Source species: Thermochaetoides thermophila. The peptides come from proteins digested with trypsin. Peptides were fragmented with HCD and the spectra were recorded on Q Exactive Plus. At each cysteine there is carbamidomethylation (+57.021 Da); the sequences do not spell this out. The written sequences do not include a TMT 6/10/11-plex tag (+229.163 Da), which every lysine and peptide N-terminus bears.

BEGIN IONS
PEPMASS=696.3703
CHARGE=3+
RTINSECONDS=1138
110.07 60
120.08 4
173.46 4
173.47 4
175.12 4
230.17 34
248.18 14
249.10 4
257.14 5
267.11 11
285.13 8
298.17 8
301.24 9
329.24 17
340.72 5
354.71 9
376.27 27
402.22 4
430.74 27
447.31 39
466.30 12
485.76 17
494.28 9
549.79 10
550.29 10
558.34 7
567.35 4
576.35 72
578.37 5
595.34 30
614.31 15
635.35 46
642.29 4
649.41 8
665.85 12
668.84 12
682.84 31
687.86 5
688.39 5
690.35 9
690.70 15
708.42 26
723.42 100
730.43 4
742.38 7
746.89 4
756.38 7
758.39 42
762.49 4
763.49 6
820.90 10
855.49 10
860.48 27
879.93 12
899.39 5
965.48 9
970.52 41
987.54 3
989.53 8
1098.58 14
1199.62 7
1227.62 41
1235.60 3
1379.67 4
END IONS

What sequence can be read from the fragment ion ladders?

Since the precursor at m/z 696.3703 has charge 3+, its neutral mass is 2086.089 Da.

From the C-terminus, the y series, with water plus one proton (19.018) as its origin:
y1 376.27: +357.25 = K(+229.16)
y2 447.31: +71.04 = A
y3 576.35: +129.04 = E
y4 723.42: +147.07 = F
y5 860.48: +137.06 = H
y6 989.53: +129.05 = E
y(n) 1379.67: +390.14 = a gap (residues unknown)
Interval from the last y ion to the full peptide (MH+): 707.43 = a gap (residues unknown)

b series read N-terminus first; origin at a proton (1.007):
b1 329.24: +328.23 = V with the terminal +229.16
b2 466.30: +137.06 = H
b3 595.34: +129.04 = E
b4 708.42: +113.08 = L/I
b5 855.49: +147.07 = F
b6 970.52: +115.03 = D
b7 1098.58: +128.06 = Q
b8 1227.62: +129.04 = E

Matched peptide: VHEIFDQEHFEAK. Calculated mass: 2086.089 Da. The steps do not tell L from I, so the letters chosen there are not shown by the ladders.

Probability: 99%
Assignments:
110.07	imm(H)
120.08	imm(F)
230.17	intact tag
249.10	int(HE-H2O)
257.14	int(HF-CO)
267.11	int(HE)
285.13	int(HF)
298.17	b3^2+
301.24	a1
329.24	b1
354.71	b4^2+
376.27	y1
430.74	y5^2+
447.31	y2
466.30	b2
485.76	b6^2+
549.79	b7^2+
550.29	y7-H2O^2+
558.34	y3-H2O
567.35	a3
576.35	y3
595.34	b3
614.31	b8^2+
682.84	b9^2+
690.70	precursor-NH3^3+
708.42	b4
723.42	y4
746.89	y10^2+
756.38	b10^2+
820.90	b11^2+
855.49	b5
860.48	y5
879.93	y12^2+
970.52	b6
989.53	y6
1098.58	b7
1199.62	a8
1227.62	b8
1379.67	y9